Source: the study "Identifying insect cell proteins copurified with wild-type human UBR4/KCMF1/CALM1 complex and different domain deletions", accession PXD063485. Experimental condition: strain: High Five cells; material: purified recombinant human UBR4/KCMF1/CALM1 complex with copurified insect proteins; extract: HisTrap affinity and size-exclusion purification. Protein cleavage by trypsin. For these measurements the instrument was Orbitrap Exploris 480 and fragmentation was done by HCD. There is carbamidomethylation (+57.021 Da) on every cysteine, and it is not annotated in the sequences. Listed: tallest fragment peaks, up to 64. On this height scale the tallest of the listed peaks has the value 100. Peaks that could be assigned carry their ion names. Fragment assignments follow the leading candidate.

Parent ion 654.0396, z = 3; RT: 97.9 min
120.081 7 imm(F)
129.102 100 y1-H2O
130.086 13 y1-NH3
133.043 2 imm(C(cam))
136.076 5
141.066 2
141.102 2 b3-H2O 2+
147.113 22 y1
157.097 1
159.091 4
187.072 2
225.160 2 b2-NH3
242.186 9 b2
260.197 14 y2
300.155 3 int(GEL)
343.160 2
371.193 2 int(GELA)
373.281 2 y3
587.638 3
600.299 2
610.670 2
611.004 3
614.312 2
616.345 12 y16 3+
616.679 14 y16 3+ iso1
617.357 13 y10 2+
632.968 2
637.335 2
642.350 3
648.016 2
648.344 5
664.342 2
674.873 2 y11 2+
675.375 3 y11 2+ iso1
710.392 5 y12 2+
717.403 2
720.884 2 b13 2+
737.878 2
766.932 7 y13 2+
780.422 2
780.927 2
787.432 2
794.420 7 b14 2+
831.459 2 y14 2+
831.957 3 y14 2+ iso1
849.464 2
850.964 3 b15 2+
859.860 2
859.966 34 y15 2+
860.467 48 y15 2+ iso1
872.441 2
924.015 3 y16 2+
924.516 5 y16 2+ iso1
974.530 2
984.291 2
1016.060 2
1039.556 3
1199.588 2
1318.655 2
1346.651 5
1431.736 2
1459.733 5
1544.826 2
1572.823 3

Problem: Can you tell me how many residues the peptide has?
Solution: The peptide is 17 residues long.

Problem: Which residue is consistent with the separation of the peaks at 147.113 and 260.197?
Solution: Spacing 113.084 -> leucine or isoleucine (L/I), residue mass 113.084.

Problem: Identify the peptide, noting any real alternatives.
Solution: LKGELADLGRQVCFLLK
Confidence in the match: 0.99